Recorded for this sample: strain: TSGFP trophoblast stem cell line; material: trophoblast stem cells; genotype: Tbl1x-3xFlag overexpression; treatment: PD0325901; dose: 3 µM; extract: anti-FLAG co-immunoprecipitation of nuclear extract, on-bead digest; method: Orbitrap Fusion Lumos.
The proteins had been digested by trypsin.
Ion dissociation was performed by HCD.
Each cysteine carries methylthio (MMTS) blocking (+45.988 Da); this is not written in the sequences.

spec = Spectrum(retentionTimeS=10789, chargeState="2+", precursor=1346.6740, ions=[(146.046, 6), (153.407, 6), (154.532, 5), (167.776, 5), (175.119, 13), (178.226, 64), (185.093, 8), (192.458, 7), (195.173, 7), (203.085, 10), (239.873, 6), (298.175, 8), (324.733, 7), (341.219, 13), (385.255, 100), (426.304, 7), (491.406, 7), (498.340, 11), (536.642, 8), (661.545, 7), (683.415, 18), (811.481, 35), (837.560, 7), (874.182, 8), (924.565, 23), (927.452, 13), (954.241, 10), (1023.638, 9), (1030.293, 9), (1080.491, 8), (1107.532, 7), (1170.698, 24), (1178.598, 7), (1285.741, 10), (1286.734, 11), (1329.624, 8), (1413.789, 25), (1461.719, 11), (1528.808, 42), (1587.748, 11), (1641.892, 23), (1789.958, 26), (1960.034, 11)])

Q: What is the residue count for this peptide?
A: The peptide is 25 residues long.

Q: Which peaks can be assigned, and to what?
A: y1 (175.119) | b2 (203.085) | internal-VIQ (341.219) | y3 (385.255) | y4 (498.340) | y6 (683.415) | y7 (811.481) | y8 (924.565) | y9 (1023.638) | y10 (1170.698) | y11 (1285.741) | y11 isotope (1286.734) | y12 (1413.789) | y13 (1528.808) | y14 (1641.892) | y17 (1960.034)

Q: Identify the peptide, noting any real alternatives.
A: AMIDSGASGNFIDQDFVIQNAIPLR
Confidence in the match: secure
Close rivals: nothing close

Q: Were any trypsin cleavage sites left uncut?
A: No site was missed.

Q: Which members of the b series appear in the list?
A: b2.

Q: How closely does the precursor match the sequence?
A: The error is +0.3 ppm relative to the theoretical m/z of 1346.6736.

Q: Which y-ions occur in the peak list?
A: y1, y3, y4, y6, y7, y8, y9, y10, y11, y12, y13, y14 and y17.